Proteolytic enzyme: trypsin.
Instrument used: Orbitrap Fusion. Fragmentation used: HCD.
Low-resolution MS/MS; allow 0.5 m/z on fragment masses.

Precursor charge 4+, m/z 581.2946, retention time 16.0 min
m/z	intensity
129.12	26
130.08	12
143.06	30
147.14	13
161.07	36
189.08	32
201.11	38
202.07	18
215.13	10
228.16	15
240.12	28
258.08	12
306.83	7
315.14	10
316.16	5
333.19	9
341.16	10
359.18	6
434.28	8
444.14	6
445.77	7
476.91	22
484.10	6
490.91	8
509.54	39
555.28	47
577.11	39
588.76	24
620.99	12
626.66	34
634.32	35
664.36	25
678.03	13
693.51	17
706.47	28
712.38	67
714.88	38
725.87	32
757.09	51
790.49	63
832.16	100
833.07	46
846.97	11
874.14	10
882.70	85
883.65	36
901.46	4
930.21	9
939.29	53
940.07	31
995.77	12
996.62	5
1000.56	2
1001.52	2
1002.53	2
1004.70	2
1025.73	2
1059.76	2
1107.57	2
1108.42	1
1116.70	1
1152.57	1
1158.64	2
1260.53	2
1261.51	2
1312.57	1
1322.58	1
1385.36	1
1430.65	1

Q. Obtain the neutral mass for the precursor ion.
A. A neutral mass of 2321.149 Da follows from (m/z − 1.00728) × 4.

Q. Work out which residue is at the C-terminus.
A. K, that is, lysine.

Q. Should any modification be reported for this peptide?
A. No, none.

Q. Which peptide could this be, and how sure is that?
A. STGSLLTPSRSESEKQEATWK
Est. probability: 99%
Lower-ranked matches: none in contention

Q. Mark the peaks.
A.
m/z 129.12: y1-H2O
m/z 147.14: y1
m/z 161.07: a2
m/z 189.08: b2
m/z 228.16: b3-H2O
m/z 315.14: b4-H2O or y2-H2O
m/z 333.19: y2 or b4
m/z 434.28: y3
m/z 445.77: y7^2+
m/z 555.28: y14^3+
m/z 577.11: p-H2O^4+
m/z 588.76: y15^3+
m/z 626.66: y16^3+
m/z 634.32: y5
m/z 664.36: y17^3+ or b19^3+
m/z 712.38: y19^3+
m/z 832.16: y14^2+
m/z 882.70: y15^2+
m/z 930.21: y16-H2O^2+
m/z 939.29: y16^2+
m/z 995.77: y17^2+ or b19^2+
m/z 1000.56: b10
m/z 1322.58: y11

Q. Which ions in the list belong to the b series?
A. b2 and b10.

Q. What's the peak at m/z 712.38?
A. m/z 712.38 is assigned as y19^3+, that is, the last 19 residues (GSLLTPSRSESEKQEATWK), charge 3+.

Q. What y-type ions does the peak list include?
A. y1, y3, y5, y7, y11, y14, y15, y16 and y19.